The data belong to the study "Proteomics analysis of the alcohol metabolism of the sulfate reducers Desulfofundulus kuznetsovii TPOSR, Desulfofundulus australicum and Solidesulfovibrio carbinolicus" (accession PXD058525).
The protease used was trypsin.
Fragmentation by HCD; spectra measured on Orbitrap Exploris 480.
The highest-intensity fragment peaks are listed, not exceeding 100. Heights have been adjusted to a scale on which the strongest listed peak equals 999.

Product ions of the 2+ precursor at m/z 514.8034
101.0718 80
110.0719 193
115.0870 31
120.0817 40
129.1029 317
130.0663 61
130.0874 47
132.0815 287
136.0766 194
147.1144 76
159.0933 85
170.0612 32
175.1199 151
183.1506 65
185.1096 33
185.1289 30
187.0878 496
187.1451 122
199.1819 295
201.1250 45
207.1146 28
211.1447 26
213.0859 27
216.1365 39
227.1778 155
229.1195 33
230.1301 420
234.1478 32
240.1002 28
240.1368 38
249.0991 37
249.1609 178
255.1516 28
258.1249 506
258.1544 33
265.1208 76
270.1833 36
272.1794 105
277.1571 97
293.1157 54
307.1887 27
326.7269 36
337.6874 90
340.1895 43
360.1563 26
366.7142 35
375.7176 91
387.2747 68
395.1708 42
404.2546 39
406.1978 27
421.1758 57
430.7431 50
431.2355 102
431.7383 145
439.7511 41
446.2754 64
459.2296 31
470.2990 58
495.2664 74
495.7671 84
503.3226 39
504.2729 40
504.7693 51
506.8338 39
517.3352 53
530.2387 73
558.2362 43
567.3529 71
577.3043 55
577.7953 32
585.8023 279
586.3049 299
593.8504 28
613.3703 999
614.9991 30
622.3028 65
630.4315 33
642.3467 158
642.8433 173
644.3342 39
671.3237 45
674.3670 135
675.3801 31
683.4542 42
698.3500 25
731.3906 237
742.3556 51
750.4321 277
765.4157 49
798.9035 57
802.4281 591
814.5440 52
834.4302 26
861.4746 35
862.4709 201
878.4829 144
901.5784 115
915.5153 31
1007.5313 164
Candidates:
  LLAGPMGLTR (99%)
Chemical formula: C45H81N13O12S; Share of listed intensity explained: 16%; Bond coverage: 6 of 9; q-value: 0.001; Protein: NADH:quinone oxidoreductase/Mrp antiporter transmembrane domain-containing protein (C3Y92_16495, A0A4P6HPX0); Position in protein: 586-595; Observed mass: 1027.592 Da
What each peak is: 802.4281 y8; 199.1819 a2; 731.3906 y7; 227.1778 b2; 175.1199 y1; 674.3670 y6; 337.6874 y6(2+); 446.2754 y4; 258.1544 y2-H2O; 915.5153 y9
Probably co-isolated: VEKIPLPDFVKEK (3+), giving 147.1144 y1; 229.1195 b2; 404.2546 y3; 470.2990 b4; 503.3226 y4; 567.3529 b5; 765.4157 y6; 862.4709 y7